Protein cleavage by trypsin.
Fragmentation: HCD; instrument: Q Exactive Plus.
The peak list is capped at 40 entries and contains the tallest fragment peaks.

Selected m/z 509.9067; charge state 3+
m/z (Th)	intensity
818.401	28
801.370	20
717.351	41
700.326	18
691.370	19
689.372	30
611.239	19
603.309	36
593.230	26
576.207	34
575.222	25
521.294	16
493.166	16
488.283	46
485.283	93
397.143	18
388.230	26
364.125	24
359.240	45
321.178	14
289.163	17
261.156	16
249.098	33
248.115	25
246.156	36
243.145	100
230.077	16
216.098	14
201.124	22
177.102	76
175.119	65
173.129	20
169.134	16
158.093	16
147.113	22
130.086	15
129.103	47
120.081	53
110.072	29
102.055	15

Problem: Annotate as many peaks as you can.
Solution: {"175.119": "y1 +R", "246.156": "y2 +A", "359.240": "y3 +I", "488.283": "y4 +E", "603.309": "y5 +D", "717.351": "y6 +N", "818.401": "y7 +T", "700.326": "y12++", "611.239": "b5", "158.093": "y1-NH3", "801.370": "y7-NH3", "248.115": "b2-H2O", "249.098": "b2-NH3", "364.125": "b3-NH3", "493.166": "b4-NH3", "593.230": "b5-H2O", "173.129": "TV-CO internal", "201.124": "TV internal", "216.098": "TN internal", "230.077": "ND internal", "102.055": "immonium E", "110.072": "immonium H"}

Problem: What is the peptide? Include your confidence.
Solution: QHDETVTNDEIAR
P(correct): 0.99

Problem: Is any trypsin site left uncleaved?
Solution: No missed cleavages.